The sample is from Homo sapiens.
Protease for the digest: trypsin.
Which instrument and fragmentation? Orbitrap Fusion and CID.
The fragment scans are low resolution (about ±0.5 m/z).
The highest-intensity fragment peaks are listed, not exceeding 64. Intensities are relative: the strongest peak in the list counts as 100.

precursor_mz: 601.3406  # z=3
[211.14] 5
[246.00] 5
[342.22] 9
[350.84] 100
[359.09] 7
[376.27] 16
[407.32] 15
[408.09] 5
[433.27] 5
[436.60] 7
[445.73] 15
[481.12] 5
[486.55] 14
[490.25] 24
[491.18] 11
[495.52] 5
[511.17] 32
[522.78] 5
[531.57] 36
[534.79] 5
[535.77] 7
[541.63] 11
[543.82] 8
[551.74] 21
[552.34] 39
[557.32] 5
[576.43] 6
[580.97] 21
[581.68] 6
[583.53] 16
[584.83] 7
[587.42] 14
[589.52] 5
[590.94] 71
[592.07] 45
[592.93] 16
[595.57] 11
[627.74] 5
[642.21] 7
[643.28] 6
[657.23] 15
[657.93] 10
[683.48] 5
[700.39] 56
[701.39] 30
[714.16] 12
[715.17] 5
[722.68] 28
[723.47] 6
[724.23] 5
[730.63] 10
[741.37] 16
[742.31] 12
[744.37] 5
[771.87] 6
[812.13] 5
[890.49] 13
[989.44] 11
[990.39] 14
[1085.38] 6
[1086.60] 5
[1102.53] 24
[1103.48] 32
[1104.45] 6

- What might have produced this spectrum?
  MNLPGEVTFLPLNK(tmt) (almost certain, 99%)

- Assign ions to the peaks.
    246.00 b2
  350.84 y4 2+
  359.09 b3
  376.27 y1
  407.32 y5 2+
  490.25 y2
  531.57 y7 2+
  551.74 b10 2+
  580.97 y8 2+
  595.57 precursor-H2O 3+
  642.21 b6
  657.23 b12 2+
  683.48 y4-NH3
  700.39 y4
  701.39 y4 13C
  714.16 b13 2+ or y11-NH3 2+
  722.68 y11 2+
  741.37 b7
  989.44 b9
  1102.53 b10

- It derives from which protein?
  Structural maintenance of chromosomes protein 3 (SMC3, Q9UQE7), residues 579 to 592.

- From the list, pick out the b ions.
  b2, b3, b6, b7, b9, b10 and b12.

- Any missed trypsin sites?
  No missed cleavages.